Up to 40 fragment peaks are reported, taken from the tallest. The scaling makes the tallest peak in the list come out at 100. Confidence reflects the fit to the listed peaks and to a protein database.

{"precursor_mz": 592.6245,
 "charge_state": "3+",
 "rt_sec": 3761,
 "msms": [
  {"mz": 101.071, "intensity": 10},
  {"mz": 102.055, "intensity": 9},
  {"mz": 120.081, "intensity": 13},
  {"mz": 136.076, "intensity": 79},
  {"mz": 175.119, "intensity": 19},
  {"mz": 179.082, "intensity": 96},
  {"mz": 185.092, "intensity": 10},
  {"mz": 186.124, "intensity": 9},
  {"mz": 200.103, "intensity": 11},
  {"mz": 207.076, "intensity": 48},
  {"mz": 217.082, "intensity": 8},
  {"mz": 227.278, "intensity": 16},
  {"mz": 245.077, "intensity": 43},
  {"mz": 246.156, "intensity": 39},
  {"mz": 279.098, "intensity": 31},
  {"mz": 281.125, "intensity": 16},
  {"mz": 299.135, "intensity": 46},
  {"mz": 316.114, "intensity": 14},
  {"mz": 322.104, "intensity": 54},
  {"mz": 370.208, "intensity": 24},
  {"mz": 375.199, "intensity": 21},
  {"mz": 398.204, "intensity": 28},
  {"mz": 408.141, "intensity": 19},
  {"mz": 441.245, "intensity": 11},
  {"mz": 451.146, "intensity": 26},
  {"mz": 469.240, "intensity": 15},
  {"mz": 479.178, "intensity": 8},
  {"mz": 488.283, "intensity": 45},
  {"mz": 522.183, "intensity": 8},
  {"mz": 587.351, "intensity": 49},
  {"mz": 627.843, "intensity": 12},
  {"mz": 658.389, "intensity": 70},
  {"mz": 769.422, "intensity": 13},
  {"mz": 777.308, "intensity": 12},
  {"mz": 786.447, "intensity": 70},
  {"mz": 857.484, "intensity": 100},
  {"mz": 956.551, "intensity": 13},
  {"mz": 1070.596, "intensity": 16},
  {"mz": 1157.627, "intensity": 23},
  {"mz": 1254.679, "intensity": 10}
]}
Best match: [+43.0058]-YDEAPSNVAQAVIEAR
Assignment confidence: moderate, 80%
Could also be: other (very low, 20%)
Fragment matches: y8 857.48, a1 179.08, immonium Y 136.08, y7 786.45, y6 658.39, b2 322.10, y5 587.35, b1 207.08, int. PSN 299.14, y4 488.28, int. DE 245.08, y2 246.16, int. PSNV 398.20, b3 451.15, int. VAQA 370.21, y11 1157.63, y3 375.20, y1 175.12, y10 1070.60, int. PSN-H2O 281.13, int. PSNVA 469.24, int. DEA 316.11, y9 956.55, y7-NH3 769.42, y12^2 627.84, int. AQ 200.10, immonium Q 101.07, int. PS 185.09, y12 1254.68, immonium E 102.06, b4 522.18, int. DE-CO 217.08

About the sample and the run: Digestion enzyme: trypsin. Peptides were fragmented with HCD.